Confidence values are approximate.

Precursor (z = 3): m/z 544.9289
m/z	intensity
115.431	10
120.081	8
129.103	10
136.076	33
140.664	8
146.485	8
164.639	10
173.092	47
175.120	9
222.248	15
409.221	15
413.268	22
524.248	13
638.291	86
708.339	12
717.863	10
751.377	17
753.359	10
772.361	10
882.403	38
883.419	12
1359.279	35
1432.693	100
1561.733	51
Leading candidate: AEGRPQNEINDYAR [0.99]
Precursor error: -0.2 ppm | Protein match: Fatty acid synthase subunit alpha (SMACR_00841, A0A8S8ZM27) | Residues: 1002-1015 | Residues the ladder does not order: G3-N7, Y12-A13
Assigned peaks:
* 136.076 = imm(Y)
* 173.092 = a2
* 175.120 = y1
* 409.221 = y3
* 524.248 = y4
* 638.291 = y5
* 708.339 = y12-NH3^2
* 751.377 = y6
* 753.359 = b7
* 772.361 = y13-H2O^2
* 882.403 = b8
* 1432.693 = y12
* 1561.733 = y13

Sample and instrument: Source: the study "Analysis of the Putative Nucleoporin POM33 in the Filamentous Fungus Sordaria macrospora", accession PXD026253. The sample analysed here came from Sordaria macrospora. Sample details: material: mycelium; medium: biomalt maize medium (BMM), liquid; time: 3 days growth; extract: anti-TagRFP-T pulldown, in-gel tryptic digest. Proteolytic enzyme: trypsin. Tandem mass spectra were obtained on Q Exactive HF. Charge deconvolution was applied to those fragments whose charge was readable.